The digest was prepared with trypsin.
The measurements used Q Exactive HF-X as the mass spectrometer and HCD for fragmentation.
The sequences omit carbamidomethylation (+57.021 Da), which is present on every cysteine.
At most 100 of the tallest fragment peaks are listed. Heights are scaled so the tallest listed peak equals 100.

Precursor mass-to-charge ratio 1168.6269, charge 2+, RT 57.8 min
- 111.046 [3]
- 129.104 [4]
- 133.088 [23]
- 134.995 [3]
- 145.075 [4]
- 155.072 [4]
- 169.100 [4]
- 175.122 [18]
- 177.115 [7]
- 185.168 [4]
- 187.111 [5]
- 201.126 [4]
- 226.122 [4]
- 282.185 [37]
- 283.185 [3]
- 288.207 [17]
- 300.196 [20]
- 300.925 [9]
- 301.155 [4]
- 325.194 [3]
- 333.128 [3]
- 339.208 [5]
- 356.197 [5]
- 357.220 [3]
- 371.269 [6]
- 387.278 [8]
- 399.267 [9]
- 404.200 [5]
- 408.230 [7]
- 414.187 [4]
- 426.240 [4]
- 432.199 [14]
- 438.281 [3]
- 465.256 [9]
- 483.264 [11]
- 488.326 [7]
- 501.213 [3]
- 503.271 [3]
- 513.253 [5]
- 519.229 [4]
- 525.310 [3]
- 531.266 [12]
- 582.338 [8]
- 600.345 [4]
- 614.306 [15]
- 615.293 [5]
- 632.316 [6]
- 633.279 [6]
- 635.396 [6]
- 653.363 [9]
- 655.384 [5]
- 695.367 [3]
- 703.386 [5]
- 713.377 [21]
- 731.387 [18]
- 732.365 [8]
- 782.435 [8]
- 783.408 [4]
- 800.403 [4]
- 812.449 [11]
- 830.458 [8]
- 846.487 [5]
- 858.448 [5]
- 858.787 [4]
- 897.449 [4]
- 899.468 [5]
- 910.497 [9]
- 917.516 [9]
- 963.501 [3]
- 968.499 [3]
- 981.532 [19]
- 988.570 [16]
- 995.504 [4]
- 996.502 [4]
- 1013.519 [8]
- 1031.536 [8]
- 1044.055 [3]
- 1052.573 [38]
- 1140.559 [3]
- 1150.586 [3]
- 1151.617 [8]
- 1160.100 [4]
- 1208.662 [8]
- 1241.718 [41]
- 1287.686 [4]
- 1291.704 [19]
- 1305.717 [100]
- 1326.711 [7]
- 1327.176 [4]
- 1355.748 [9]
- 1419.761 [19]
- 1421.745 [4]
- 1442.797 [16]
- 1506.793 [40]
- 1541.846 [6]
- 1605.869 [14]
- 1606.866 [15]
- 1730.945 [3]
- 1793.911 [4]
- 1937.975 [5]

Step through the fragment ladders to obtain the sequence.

Converting the precursor at m/z 1168.6269 (2+) to neutral mass gives 2335.239 Da.

The y ladder begins at 19.018 (water plus a proton) and is read from the C-terminus:
y1 175.122: +156.104 = R
y2 288.207: +113.085 = L/I
y3 387.278: +99.071 = V
y4 488.326: +101.048 = T
y5 635.396: +147.070 = F
y6 782.435: +147.039 = M(+15.99)
y7 910.497: +128.062 = Q
y8 981.532: +71.035 = A
y9 1052.573: +71.041 = A
y? 1208.662: +156.089 = possibly R, or G + V
y? 1305.717: +97.055 = P
y? 1419.761: +114.044 = N
y? 1506.793: +87.032 = S
y? 1605.869: +99.076 = V
y? 1937.975: +332.106 = an open gap
Subtracting the last y ion from MH+: 398.27 = an open gap

The b ions, taken from the N-terminus, build up from a proton (1.007):
b2 187.111: +186.104 = possibly S + V
b3 300.196: +113.085 = L/I
b4 399.267: +99.071 = V
b? 600.345: +201.078 = possibly N + S
b? 731.387: +131.042 = M
b? 830.458: +99.071 = V
b? 1031.536: +201.078 = possibly N + S

These singly charged ions give only part of the sequence: {186.104}LV{201.078}MVSNP{156.089}AAQM[+15.9949]FTVLR. L is written for L/I.

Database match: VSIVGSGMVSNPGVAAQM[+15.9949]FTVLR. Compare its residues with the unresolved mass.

186.104: VS, 186.100 by calculation
201.078: GSG, 201.075 by calculation
156.089: GV, 156.090 by calculation
Calculated mass 2335.203 Da; observed 2335.239 Da.

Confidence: very strong
Assigned peaks:
* 169.100 = b2-H2O
* 175.122 = y1
* 187.111 = b2
* 201.126 = SI internal
* 282.185 = b3-H2O
* 288.207 = y2
* 300.196 = b3
* 301.155 = VSN internal
* 325.194 = PGVA internal
* 333.128 = GSGM internal
* 357.220 = SIVG internal
* 371.269 = a4
* 387.278 = y3
* 399.267 = b4
* 432.199 = MVSN internal
* 438.281 = b5-H2O
* 488.326 = y4
* 525.310 = b6-H2O
* 582.338 = b7-H2O
* 600.345 = b7
* 635.396 = y5
* 653.363 = y12^2
* 713.377 = b8-H2O
* 731.387 = b8
* 782.435 = y6
* 812.449 = b9-H2O
* 830.458 = b9
* 910.497 = y7
* 981.532 = y8
* 988.570 = y9-CH4SO
* 1013.519 = b11-H2O
* 1031.536 = b11
* 1052.573 = y9
* 1208.662 = y11
* 1241.718 = y12-CH4SO
* 1305.717 = y12
* 1419.761 = y13
* 1442.797 = y14-CH4SO
* 1506.793 = y14
* 1605.869 = y15
* 1606.866 = y15 iso1
* 1937.975 = y19